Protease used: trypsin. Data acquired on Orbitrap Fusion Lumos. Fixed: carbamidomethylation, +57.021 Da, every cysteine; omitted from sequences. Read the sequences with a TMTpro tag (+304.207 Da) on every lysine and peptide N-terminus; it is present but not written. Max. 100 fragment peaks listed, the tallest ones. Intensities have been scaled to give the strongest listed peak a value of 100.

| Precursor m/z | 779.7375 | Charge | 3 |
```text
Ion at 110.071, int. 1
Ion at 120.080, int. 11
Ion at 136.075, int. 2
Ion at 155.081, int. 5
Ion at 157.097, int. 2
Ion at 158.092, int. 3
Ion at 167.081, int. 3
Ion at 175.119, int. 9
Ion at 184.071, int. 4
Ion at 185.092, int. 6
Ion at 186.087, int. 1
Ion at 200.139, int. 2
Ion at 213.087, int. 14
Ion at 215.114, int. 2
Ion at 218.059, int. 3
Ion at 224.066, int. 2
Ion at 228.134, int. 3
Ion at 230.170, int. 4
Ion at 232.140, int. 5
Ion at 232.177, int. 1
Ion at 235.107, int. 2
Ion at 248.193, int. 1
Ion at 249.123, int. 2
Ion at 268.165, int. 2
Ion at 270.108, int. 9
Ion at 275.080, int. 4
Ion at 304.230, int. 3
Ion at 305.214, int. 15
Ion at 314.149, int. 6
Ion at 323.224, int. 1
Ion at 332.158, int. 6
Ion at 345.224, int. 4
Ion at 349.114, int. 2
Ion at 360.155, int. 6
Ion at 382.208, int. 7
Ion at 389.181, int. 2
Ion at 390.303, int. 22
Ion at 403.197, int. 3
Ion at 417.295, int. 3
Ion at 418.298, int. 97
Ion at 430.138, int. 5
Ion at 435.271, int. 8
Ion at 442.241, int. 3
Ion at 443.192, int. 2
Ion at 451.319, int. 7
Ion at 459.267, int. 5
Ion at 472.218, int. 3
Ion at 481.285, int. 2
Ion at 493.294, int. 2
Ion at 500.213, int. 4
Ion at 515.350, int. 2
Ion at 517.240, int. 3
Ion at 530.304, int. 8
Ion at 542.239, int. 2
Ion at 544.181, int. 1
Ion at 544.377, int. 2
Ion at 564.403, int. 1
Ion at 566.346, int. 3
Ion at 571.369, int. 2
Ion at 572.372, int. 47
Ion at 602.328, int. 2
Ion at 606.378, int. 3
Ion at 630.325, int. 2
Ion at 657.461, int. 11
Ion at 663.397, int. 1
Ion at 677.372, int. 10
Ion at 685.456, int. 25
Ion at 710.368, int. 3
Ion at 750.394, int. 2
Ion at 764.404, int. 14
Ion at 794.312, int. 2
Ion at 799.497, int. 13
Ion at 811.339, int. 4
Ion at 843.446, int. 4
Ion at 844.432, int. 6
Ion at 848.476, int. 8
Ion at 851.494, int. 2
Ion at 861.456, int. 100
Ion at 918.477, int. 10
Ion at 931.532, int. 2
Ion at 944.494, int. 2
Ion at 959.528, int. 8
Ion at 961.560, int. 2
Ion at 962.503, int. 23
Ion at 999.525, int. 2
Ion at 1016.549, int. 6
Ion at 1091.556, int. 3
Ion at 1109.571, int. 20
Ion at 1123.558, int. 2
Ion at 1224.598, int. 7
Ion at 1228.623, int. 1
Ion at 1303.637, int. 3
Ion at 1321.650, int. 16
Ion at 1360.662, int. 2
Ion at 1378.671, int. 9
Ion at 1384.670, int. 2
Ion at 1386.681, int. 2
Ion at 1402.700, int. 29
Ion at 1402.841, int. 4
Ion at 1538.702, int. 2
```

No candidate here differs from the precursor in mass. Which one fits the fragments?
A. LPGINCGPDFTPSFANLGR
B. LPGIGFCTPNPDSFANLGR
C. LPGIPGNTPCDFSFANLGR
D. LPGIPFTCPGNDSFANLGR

Answer: A
Matched b and y ion counts: 22 for A, 11 for B, 11 for C and 11 for D.

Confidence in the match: 99%
Peak identities: {"120.080": "imm F", "155.081": "internal PG", "157.097": "internal PS-CO", "158.092": "y1-NH3", "167.081": "internal PS-H2O", "175.119": "y1", "185.092": "internal PS", "186.087": "internal AN", "200.139": "internal IN-CO", "213.087": "internal PD", "215.114": "y2-NH3", "218.059": "internal CG", "228.134": "internal IN", "232.140": "y2", "235.107": "internal SF", "249.123": "internal FT", "268.165": "internal PGI", "270.108": "internal GPD", "275.080": "internal NC", "305.214": "intact tag", "314.149": "internal PSF-H2O", "332.158": "internal PSF", "345.224": "y3", "360.155": "internal PDF", "382.208": "internal PGIN", "390.303": "a1", "403.197": "internal PSFA", "418.298": "b1", "430.138": "internal CGPD", "442.241": "y4-NH3", "459.267": "y4", "515.350": "b2", "517.240": "internal PSFAN", "530.304": "y5", "542.239": "internal PGINC", "544.377": "a3", "572.372": "b3", "630.325": "internal PSFANL", "657.461": "a4", "677.372": "y6", "685.456": "b4", "764.404": "y7", "799.497": "b5", "843.446": "y8-H2O", "844.432": "y8-NH3", "861.456": "y8", "931.532": "a6", "944.494": "y9-H2O", "959.528": "b6", "962.503": "y9", "999.525": "b7-NH3", "1016.549": "b7", "1091.556": "y10-H2O", "1109.571": "y10", "1224.598": "y11", "1228.623": "b9", "1303.637": "y12-H2O", "1321.650": "y12", "1360.662": "y13-H2O", "1378.671": "y13", "1538.702": "y14"}